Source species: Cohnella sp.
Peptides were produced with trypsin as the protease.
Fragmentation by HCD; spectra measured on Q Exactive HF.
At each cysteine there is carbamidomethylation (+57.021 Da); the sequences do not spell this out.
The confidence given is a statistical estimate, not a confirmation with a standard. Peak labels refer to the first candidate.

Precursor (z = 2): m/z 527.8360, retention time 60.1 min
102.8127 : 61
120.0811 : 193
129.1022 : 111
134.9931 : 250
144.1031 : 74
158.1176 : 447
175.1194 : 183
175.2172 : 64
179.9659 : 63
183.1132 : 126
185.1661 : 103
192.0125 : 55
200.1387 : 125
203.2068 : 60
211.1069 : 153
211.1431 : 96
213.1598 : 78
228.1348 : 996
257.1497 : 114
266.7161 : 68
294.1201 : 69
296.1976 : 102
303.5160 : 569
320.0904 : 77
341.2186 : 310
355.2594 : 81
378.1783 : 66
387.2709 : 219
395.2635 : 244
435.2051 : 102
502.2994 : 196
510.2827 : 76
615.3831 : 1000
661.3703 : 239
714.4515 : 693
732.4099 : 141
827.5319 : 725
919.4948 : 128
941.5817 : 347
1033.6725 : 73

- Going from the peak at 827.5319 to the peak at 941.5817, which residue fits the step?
  Gap: 114.0498 | Match: asparagine (N) | Residue mass: 114.0429

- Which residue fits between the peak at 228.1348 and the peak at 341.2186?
  The spacing comes out at 113.0838. That corresponds to leucine or isoleucine (L/I), residue mass 113.0841.

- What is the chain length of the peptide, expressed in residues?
  9 residues in total.

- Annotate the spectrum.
  175.1194 y(1)+
185.1661 int(LV-CO)
200.1387 a(2)+
211.1069 b(2)-NH3+
213.1598 int(LV)
228.1348 b(2)+
341.2186 b(3)+
387.2709 y(3)+
502.2994 y(4)+
615.3831 y(5)+
714.4515 y(6)+
827.5319 y(7)+
941.5817 y(8)+

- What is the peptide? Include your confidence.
  INLVLDVLR [very high]

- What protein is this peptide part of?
  4-diphosphocytidyl-2-C-methyl-D-erythritol kinase (ispE, A0A3D9IS62, Cohnella phaseoli), residues 12 to 20; it is shared, with other genes numbering 1.